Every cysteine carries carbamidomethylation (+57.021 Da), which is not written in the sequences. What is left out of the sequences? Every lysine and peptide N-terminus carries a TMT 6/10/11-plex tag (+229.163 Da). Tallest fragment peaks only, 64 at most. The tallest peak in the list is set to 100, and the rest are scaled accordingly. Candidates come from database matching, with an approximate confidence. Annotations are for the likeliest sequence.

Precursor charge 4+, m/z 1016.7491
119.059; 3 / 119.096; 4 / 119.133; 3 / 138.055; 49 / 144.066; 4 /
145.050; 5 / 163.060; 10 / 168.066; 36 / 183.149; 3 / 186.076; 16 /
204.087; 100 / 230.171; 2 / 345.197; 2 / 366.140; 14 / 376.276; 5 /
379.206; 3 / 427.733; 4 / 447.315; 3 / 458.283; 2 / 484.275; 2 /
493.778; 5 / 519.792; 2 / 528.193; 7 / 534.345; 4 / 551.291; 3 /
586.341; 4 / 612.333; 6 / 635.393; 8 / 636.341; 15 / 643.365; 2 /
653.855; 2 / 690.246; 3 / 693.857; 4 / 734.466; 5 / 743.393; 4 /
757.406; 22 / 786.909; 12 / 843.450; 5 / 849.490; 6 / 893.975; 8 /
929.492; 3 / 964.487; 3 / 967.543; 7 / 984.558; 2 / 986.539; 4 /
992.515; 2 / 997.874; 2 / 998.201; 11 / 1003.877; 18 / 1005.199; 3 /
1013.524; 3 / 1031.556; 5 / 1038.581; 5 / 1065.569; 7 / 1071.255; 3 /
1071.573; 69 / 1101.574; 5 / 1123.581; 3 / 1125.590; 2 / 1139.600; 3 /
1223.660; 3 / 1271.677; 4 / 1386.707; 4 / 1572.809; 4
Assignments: y1 +K = 376.276, y2 +A = 447.315, y3 +S = 534.345, y4 +T = 635.393, y5 +V = 734.466, y6 +D = 849.490, y7++ +H = 493.778, y8 +D = 1101.574, y8++ = 551.291, y10 +GI = 1271.677, y10++ = 636.341, y11 +D = 1386.707, y11++ = 693.857, y12++ +V = 743.393, y13 +S = 1572.809, y13++ = 786.909, y14++ +I = 843.450, y15++ +T = 893.975, y16++ +A = 929.492, b1 +D = 345.197, b2 +L = 458.283, b3 +Q = 586.341, b4 +G = 643.365, b5 +N = 757.406, b7 +PI = 967.543, b8 +A = 1038.581, b10 +NA = 1223.660, y18-NH3++ = 1013.524, HexNAc fragment = 138.055, HexNAc fragment = 144.066, HexNAc-2H2O = 168.066, HexNAc-H2O = 186.076, HexNAc = 204.087, HexHexNAc = 366.140, Hex2HexNAc = 528.193, Y0+++ = 1003.877, Y1+++ = 1071.573, intact tag = 230.171
Peptide: DLQGNPIAN[+1054.3700]ATISVDGIDHDVTSAK
Match probability: 0.90
Mods: an N-glycan of composition HexNAc2Hex4 on N9 | Elemental formula: C163[13C]8H281N35[15N]2O75 | Calculated monoisotopic mass: 4062.9521 Da | Matched intensity: 82% | Taxon: Rattus norvegicus | Observed mass: 4062.967 Da

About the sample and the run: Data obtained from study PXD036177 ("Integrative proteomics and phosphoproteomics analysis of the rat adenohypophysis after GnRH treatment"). The specimen is from Rattus norvegicus. Sample conditions: material: adenohypophysis; multiplexed conditions: negative control and GnRH (gonadorelin) treated. The proteins had been digested by trypsin. Tandem mass spectra were obtained on Q Exactive HF by means of HCD fragmentation.